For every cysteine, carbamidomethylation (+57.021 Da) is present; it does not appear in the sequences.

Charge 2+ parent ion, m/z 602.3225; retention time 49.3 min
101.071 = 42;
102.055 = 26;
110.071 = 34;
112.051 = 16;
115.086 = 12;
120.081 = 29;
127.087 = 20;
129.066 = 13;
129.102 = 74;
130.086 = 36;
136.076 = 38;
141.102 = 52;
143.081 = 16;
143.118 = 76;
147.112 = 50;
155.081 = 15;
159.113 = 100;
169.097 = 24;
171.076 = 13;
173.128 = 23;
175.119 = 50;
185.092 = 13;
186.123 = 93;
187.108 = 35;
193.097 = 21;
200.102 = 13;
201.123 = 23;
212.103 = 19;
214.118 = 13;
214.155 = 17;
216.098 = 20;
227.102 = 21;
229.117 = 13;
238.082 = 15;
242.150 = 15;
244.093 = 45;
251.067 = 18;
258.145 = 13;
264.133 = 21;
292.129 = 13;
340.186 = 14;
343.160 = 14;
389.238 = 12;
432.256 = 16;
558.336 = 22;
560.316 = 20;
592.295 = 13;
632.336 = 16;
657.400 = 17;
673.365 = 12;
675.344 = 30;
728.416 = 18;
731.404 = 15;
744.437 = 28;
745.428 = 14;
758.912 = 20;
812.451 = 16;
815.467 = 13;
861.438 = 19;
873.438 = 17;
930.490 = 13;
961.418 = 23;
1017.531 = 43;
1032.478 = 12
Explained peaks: 101.071 -> imm. Q; 159.113 -> a2; 169.097 -> b2-H2O; 175.119 -> y1; 187.108 -> b2; 258.145 -> int(ASV); 558.336 -> y5; 657.400 -> y6; 744.437 -> y7; 815.467 -> y8; 930.490 -> y9; 1017.531 -> y10
Candidate: SVSDASVQAAIR
ID confidence: 99%
Modified residues: none
Theoretical neutral mass: 1202.6255 Da
Error: +4.1 ppm
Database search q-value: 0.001
Source protein: Uncharacterized protein (D9Q98_010144, A0A9D4YWD8)
Species: Chlorella vulgaris
Neutral mass: 1202.630 Da

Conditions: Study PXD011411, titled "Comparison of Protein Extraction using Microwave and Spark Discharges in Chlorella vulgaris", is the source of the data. Sample origin: Chlorella vulgaris. Sample conditions: material: whole cells; treatment: spark discharge; extract: pellet; time: directly processed. Digest: trypsin. Fragmentation by HCD; spectra measured on Q Exactive.